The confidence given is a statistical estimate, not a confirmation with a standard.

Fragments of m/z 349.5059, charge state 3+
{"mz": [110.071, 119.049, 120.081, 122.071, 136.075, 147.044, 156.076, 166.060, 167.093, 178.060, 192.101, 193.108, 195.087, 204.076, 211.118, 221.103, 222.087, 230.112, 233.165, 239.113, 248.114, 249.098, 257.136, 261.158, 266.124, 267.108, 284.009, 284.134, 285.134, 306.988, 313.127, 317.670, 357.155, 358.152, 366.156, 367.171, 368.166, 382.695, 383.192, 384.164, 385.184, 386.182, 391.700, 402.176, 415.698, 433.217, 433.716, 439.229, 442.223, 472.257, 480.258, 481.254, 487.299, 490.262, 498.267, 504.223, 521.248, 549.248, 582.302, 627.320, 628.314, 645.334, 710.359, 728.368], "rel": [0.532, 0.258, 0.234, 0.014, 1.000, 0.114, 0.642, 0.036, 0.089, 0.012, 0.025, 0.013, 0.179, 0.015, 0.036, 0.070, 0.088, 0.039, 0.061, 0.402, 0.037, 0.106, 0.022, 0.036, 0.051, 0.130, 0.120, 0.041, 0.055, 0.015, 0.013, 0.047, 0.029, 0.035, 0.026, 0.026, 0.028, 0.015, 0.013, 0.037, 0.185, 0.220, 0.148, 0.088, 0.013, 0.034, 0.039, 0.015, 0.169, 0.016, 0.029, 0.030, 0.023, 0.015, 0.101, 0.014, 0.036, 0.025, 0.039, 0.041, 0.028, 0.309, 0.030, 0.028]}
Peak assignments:
156.08  y1 +H
284.13  y2 +Q
385.18  y3 +T
498.27  y4 +L
645.33  y5 +F
391.70  y6++ +H
442.22  y7++ +T
402.18  b3 +YTH
549.25  b4 +F
267.11  y2-NH3
367.17  y3-H2O
480.26  y4-H2O
627.32  y5-H2O
628.31  y5-NH3
382.70  y6-H2O++
383.19  y6-NH3++
433.22  y7-H2O++
433.72  y7-NH3++
384.16  b3-H2O
266.12  b4-H2O++
521.25  a4
211.12  internal TH-CO
221.10  internal TH-H2O
230.11  internal TQ
233.17  internal FL-CO
239.11  internal TH
261.16  internal FL
285.13  internal HF
386.18  internal THF
490.26  internal FLTQ
110.07  immonium H
120.08  immonium F
136.08  immonium Y
Suggested sequence: YTHFLTQH (0.99)
Modified residues: none | Elemental formula: C49H67N13O13 | Monoisotopic mass: 1045.4981 Da | Mass error: -2.2 ppm | Explained intensity: 76% | Backbone bonds with an ion: 7 of 7 | Measured neutral mass: 1045.496 Da | Residues the ladder does not order: none

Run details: The sample was sourced from Homo sapiens. Fragment ions were generated by HCD.